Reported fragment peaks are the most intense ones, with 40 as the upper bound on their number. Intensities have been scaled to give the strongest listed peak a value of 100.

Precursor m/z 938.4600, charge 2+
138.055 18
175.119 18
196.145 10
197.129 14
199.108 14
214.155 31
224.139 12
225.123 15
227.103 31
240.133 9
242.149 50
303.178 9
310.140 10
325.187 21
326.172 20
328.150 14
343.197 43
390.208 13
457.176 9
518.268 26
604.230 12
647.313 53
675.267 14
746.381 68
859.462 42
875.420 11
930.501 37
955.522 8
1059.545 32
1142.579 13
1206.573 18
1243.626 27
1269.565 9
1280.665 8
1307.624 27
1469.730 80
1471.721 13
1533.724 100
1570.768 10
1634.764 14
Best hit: QLTPETM[+15.9949]EAIVEQSQR
Probability correct: 99%
PTMs: oxidation on M7
Chemical formula: C77H130N22O30S
Precursor error: +0.6 ppm
Share of listed intensity explained: 89%
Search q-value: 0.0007
Measured neutral mass: 1874.905 Da
Ions assigned:
175.119 → y1+
303.178 → y2+
390.208 → y3+
518.268 → y4+
647.313 → y5+
746.381 → y6+
859.462 → y7+
930.501 → y8+
1059.545 → y9+
1206.573 → y10+
1307.624 → y11+
1533.724 → y13+
1634.764 → y14+
242.149 → b2+
343.197 → b3+
1142.579 → y10-CH4SO+
1243.626 → y11-CH4SO+
1469.730 → y13-CH4SO+
1570.768 → y14-CH4SO+
224.139 → b2-H2O+
225.123 → b2-NH3+
325.187 → b3-H2O+
326.172 → b3-NH3+
214.155 → a2+
199.108 → TP internal
227.103 → PE internal
310.140 → TPE-H2O internal
328.150 → TPE internal
604.230 → PETM[+15.9949]E internal
675.267 → PETM[+15.9949]EA internal

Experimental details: Protease used: trypsin. The instrument in this experiment was Q Exactive. Peaks come from MaxQuant's processed lists, in which most multiply charged fragments are given as 1+.